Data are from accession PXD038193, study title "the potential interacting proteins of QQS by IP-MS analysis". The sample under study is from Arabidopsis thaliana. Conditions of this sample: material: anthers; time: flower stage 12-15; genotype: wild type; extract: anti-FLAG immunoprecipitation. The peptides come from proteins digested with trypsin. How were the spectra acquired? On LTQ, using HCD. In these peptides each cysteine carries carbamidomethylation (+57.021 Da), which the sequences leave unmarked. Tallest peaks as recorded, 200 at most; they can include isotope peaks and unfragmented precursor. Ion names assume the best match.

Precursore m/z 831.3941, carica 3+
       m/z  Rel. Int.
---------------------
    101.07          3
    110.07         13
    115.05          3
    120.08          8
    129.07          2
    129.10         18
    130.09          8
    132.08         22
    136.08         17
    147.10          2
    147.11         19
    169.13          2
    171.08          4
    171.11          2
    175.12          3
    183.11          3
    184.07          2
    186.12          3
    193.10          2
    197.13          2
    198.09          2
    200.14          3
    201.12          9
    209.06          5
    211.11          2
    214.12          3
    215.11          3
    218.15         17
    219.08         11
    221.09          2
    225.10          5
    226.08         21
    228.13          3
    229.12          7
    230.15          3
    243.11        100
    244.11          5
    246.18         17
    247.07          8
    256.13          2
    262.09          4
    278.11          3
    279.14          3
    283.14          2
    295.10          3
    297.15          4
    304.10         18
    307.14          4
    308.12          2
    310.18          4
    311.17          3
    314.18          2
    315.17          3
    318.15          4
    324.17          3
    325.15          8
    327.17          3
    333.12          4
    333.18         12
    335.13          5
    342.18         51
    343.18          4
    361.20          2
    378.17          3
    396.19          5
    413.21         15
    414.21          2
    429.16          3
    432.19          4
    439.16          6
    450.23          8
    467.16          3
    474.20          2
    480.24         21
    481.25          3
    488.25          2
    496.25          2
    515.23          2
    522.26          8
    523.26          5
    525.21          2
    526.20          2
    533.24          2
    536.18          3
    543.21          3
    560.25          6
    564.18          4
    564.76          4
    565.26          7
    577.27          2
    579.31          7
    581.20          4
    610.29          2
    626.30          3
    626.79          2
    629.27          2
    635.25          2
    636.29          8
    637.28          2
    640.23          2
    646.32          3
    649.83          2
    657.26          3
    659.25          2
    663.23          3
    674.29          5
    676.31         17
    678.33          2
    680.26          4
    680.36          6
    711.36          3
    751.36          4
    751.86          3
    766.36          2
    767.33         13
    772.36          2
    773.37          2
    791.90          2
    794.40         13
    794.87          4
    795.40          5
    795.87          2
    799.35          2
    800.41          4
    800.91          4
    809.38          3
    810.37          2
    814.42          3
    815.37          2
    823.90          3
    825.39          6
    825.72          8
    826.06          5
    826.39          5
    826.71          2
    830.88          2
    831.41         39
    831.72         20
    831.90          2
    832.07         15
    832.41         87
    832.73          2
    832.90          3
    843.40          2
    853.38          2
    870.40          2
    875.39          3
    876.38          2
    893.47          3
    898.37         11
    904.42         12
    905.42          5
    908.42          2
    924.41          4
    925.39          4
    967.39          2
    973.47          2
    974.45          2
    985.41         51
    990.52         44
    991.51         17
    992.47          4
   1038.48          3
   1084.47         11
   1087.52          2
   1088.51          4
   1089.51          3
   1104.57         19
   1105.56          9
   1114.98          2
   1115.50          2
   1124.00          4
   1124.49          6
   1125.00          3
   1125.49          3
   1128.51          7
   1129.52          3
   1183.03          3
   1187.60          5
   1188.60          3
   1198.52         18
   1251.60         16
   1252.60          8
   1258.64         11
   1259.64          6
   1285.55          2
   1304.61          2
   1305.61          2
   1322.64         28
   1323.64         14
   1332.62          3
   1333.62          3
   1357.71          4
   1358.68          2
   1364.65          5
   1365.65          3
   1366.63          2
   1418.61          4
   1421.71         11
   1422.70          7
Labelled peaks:
immonium H: 110.07
y1-H2O: 129.10
y1-NH3: 130.09
immonium Y: 136.08
y1: 147.11
b2: 186.12
y2: 246.18
b3-H2O: 297.15
b3: 315.17
y3: 361.20
b5-H2O: 515.23
b5: 533.24
y10++: 564.76
b6: 646.32
y6: 678.33
b13++: 751.36
b13++ M+1: 751.86
b14++: 794.87
precursor-H2O+++: 825.39
precursor-H2O+++ M+1: 825.72
precursor-H2O+++ M+2: 826.06
precursor-H2O+++ M+3: 826.39
b15++: 843.40
b8: 875.39
b8 M+1: 876.38
y8: 904.42
y8 M+1: 905.42
b9: 974.45
b10: 1088.51
b10 M+1: 1089.51
b20-H2O++: 1114.98
b20++: 1124.00
b20++ M+1: 1124.49
b20++ M+2: 1125.00
y10: 1128.51
y10 M+1: 1129.52
b12: 1364.65
b12 M+1: 1365.65
Best candidate: KGESMLNDVNYLHSPETSEDVK (strong, 90%)
Monoisotopic mass: 2491.1537 Da | Intensity explained: 15% | Order not fixed by the main ion series: K1-G2, S4-M5, N7-D8, Y11-L12, T17-E19